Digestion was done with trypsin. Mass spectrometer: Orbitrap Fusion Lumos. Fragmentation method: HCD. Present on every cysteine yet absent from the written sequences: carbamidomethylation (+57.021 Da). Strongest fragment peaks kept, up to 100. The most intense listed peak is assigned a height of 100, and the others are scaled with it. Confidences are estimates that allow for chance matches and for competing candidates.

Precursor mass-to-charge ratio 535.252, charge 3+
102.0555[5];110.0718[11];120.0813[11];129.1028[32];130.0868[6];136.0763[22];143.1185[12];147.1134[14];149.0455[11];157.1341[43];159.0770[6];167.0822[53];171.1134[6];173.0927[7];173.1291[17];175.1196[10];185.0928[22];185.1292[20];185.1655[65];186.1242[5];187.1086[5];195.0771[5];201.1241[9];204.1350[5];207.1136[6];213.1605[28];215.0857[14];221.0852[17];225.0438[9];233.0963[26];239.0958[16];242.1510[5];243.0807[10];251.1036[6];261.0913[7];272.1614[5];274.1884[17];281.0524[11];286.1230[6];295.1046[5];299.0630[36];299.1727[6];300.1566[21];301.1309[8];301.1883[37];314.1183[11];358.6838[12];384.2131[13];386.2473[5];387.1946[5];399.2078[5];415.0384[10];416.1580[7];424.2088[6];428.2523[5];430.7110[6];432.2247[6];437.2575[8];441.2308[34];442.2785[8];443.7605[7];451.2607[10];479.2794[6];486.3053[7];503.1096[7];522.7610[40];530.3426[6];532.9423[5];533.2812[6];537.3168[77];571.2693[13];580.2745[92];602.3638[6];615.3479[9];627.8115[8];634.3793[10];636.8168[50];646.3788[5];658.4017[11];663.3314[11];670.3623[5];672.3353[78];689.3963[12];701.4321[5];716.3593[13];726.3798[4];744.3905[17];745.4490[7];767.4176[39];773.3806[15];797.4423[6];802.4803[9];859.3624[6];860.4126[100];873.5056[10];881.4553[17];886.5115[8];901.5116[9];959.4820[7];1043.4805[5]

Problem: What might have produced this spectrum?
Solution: EMALDYHEEGKPGK, 0.99

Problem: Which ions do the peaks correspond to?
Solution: 580.2745 y10++, 672.3353 y12++, 636.8168 y11++, 522.7610 y9++, 301.1883 y3+, 441.2308 y8++, 129.1028 y1-H2O+, 233.0963 a2+, 136.0763 Y immonium, 300.1566 int. ALD, 744.3905 y7+, 881.4553 y8+, 147.1134 y1+, 571.2693 y10-H2O++, 314.1183 b3-H2O+, 110.0718 H immonium, 663.3314 y12-H2O++, 243.0807 b2-H2O+, 615.3479 y6+, 627.8115 y11-H2O++, 416.1580 int. DYH, 261.0913 b2+, 486.3053 y5+, 130.0868 y1-NH3+, 299.1727 y6-H2O++, 432.2247 y8-H2O++, 102.0555 a1+, 186.1242 y2-H2O+, 187.1086 y2-NH3+, 204.1350 y2+, 726.3798 y7-H2O+

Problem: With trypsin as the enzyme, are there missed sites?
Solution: Count: 0.